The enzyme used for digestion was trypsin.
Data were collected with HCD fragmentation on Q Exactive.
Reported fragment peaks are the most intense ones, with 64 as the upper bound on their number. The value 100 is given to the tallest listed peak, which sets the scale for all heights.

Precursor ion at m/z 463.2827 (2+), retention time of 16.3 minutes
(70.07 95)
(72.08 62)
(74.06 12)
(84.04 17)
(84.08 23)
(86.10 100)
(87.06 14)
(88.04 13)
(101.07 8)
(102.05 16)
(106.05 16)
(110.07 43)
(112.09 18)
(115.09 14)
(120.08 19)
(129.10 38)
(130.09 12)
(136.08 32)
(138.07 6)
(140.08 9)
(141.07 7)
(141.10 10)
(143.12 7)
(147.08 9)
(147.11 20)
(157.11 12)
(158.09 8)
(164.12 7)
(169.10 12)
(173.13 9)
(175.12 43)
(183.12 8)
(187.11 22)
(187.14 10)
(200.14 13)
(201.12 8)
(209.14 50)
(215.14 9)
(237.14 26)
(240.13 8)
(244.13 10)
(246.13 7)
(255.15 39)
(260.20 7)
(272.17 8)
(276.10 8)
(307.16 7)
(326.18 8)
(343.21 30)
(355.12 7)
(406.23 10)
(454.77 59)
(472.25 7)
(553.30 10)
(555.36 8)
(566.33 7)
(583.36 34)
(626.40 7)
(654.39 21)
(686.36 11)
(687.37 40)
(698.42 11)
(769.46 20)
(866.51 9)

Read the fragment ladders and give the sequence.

At charge 2+, a precursor m/z of 463.2827 gives a neutral mass of 924.551 Da.

y fragments, read from the C-terminus, starting with one water and one proton (19.018):
y1 175.12: +156.10 = R
y2 272.17: +97.05 = P
y3 343.21: +71.04 = A
y4 472.25: +129.04 = E
y6 698.42: +226.17 = perhaps L/I + L/I
y7 769.46: +71.04 = A
What remains between the final y ion and the whole peptide (MH+)? 156.10 = R

b series | from N-terminus | start H+ (1.007):
b(n) 583.36: +582.35 = an unresolved gap
b(n) 654.39: +71.03 = A
MH+ less water exceeds the last b ion by 253.16, corresponding to perhaps P + R (order unknown)

Partial sequence: RA[226.17]EAPR.

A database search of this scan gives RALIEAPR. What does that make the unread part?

Gap 226.17 -> LI (226.168)
Peptide mass: 924.550 Da (calculated).

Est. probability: 0.99
Fragment ions: imm. P (70.07) | imm. E-18 (84.04) | imm. L/I (86.10) | imm. E (102.05) | imm. R-17 (112.09) | y1-18 (157.11) | y1-17 (158.09) | y1 (175.12) | y2-17 (255.15) | y2 (272.17) | y3-17 (326.18) | y3 (343.21) | p-17^2 (454.77) | y4 (472.25) | a5 (555.36) | b5-17 (566.33) | b5 (583.36) | a6 (626.40) | b6 (654.39) | y6 (698.42) | y7 (769.46)